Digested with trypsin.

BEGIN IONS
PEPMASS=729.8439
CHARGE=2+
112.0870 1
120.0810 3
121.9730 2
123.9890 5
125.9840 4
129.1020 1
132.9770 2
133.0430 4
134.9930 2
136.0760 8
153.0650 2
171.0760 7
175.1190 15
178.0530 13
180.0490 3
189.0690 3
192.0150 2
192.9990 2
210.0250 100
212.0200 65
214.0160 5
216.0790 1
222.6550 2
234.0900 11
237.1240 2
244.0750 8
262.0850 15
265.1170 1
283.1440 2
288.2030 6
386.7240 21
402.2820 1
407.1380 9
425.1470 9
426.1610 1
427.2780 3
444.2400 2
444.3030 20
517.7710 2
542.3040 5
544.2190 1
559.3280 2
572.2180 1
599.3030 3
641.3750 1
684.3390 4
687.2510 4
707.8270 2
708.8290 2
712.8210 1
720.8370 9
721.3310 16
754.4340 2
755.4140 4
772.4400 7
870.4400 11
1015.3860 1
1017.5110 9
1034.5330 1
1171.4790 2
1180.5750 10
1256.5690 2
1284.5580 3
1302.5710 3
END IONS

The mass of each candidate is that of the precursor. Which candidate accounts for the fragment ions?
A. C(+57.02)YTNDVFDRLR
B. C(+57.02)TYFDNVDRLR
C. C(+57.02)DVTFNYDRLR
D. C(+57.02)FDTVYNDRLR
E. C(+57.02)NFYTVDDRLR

Candidate B, C(+57.02)TYFDNVDRLR.

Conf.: 0.99
What each peak is: immonium R-NH3 = 112.09 | immonium F = 120.08 | a1+ = 133.04 | immonium Y = 136.08 | y1+ = 175.12 | a2+ = 234.09 | TY-CO internal = 237.12 | b2-H2O+ = 244.08 | b2+ = 262.09 | TY internal = 265.12 | y2+ = 288.20 | y6++ = 386.72 | b3-H2O+ = 407.14 | b3+ = 425.15 | y3-NH3+ = 427.28 | y7++ = 444.24 | y3+ = 444.30 | y8++ = 517.77 | y4-NH3+ = 542.30 | a4+ = 544.22 | y4+ = 559.33 | b4+ = 572.22 | y9++ = 599.30 | y5-NH3+ = 641.38 | b5+ = 687.25 | precursor-H2O++ = 720.84 | precursor-NH3++ = 721.33 | y6-H2O+ = 754.43 | y6-NH3+ = 755.41 | y6+ = 772.44 | y7-NH3+ = 870.44 | b8+ = 1015.39 | y8-NH3+ = 1017.51 | y8+ = 1034.53 | b9+ = 1171.48 | y9-NH3+ = 1180.58 | a10+ = 1256.57 | b10+ = 1284.56